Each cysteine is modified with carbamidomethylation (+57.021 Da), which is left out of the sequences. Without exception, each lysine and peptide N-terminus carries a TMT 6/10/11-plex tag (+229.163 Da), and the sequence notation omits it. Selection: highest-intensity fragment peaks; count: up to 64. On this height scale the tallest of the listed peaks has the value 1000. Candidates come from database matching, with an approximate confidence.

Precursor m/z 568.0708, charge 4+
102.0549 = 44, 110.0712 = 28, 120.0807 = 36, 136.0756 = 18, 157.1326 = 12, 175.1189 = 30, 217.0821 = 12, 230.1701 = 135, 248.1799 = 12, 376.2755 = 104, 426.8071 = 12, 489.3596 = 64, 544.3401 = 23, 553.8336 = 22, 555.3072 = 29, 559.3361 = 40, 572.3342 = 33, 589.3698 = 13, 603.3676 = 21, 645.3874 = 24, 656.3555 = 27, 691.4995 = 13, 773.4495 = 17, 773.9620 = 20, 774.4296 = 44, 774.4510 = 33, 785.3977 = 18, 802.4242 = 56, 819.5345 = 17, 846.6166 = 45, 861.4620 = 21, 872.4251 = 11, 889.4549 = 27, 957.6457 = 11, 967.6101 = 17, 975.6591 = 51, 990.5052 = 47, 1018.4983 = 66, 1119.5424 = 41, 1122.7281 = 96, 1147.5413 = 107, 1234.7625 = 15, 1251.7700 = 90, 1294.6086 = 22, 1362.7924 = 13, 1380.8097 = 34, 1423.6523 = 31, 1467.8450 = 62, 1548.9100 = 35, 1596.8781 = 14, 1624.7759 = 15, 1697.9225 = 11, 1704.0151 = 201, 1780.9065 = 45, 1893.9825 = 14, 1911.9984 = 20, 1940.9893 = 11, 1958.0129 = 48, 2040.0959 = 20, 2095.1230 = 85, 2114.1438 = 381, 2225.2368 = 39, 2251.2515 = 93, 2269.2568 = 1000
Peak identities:
376.2755  y1
489.3596  y2
846.6166  y3
975.6591  y4
1122.7281  y5
1251.7700  y6
1380.8097  y7
1467.8450  y8
1596.8781  y9
1697.9225  y10
572.3342  b3
802.4242  b5
889.4549  b6
1018.4983  b7
1147.5413  b8
1294.6086  b9
1423.6523  b10
1780.9065  b11
1893.9825  b12
957.6457  y4-H2O
1362.7924  y7-H2O
555.3072  b3-NH3
656.3555  b4-NH3
785.3977  b5-NH3
872.4251  b6-NH3
544.3401  a3
774.4296  a5
861.4620  a6
990.5052  a7
1119.5424  a8
2269.2568  precursor
102.0549  imm E
120.0807  imm F
230.1701  cleaved tag
Peptide: RGETESEEFEKLK
P(correct): 0.99
Formula: C91[13C]12H168N21[15N]3O32 | Monoisotopic mass: 2268.2570 Da | Bond coverage: 10 of 12 | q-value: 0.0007 | Measured neutral mass: 2268.254 Da

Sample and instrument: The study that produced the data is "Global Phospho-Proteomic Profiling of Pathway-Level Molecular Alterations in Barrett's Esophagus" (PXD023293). The sample was sourced from Homo sapiens. The sample: material: esophageal biopsy; multiplexed: Barrett's esophagus, paired adjacent normal and non-Barrett's control biopsies. Cleavage enzyme: trypsin. Spectrometer: Q Exactive HF-X. The peak lists were processed by MaxQuant, which moves fragments of known charge to their 1+ m/z.